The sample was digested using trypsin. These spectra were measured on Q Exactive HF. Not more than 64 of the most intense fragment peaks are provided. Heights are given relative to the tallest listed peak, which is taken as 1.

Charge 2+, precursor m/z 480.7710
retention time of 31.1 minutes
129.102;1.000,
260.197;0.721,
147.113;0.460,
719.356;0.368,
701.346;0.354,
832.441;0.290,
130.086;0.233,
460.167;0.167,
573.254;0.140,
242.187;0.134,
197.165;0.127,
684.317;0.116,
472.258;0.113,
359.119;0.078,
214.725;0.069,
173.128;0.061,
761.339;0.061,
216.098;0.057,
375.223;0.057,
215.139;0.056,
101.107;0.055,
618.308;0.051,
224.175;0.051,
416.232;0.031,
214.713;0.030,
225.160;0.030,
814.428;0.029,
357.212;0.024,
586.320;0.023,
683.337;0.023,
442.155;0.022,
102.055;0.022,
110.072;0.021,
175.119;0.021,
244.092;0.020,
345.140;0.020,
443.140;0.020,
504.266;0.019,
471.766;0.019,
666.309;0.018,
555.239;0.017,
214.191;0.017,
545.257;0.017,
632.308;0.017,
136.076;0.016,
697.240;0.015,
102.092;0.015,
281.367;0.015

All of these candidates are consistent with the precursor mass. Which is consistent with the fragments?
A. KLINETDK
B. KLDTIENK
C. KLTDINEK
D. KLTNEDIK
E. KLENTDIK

D, peptide KLTNEDIK.

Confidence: 0.99
Fragment matches: y1 = 147.113, y2 = 260.197, y3 = 375.223, y4 = 504.266, y5 = 618.308, y6 = 719.356, y7 = 832.441, b2 = 242.187, b5 = 586.320, b6 = 701.346, b7 = 814.428, y1-H2O = 129.102, y1-NH3 = 130.086, y3-H2O = 357.212, b2-H2O = 224.175, b2-NH3 = 225.160, b6-H2O = 683.337, b6-NH3 = 684.317, a1 = 101.107, a2 = 214.191, p-H2O^2 = 471.766, p-NH3^2 = 472.258, LT internal = 215.139, TN internal = 216.098, NE internal = 244.092, TNE internal = 345.140, NED internal = 359.119, TNED internal = 460.167, immonium E = 102.055